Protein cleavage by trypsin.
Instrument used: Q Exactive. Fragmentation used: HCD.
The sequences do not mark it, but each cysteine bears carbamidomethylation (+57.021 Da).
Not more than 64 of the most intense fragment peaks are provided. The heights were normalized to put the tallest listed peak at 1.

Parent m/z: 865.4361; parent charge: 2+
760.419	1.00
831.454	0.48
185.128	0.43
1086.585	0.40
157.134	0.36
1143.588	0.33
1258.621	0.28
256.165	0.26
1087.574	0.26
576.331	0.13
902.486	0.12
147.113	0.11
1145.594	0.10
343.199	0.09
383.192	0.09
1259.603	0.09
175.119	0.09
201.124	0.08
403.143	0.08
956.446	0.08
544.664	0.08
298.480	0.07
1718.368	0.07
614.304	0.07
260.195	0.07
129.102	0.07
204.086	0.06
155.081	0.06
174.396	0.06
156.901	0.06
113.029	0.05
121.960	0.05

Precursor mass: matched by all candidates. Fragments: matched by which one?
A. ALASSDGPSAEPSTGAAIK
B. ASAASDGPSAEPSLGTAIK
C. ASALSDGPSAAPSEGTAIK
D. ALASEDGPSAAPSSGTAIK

D
Per candidate, the matched b and y ions number 5 for A, 2 for B, 3 for C and 12 for D.

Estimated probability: 99%
Identified fragments:
ion	m/z
y1+	147.113
y2+	260.195
y6+	576.331
y8+	760.419
y9+	831.454
y10+	902.486
y12+	1086.585
y13+	1143.588
y14+	1258.621
b2+	185.128
b3+	256.165
b4+	343.199
y1-H2O+	129.102
a2+	157.134
int. GP	155.081
int. ASED	403.143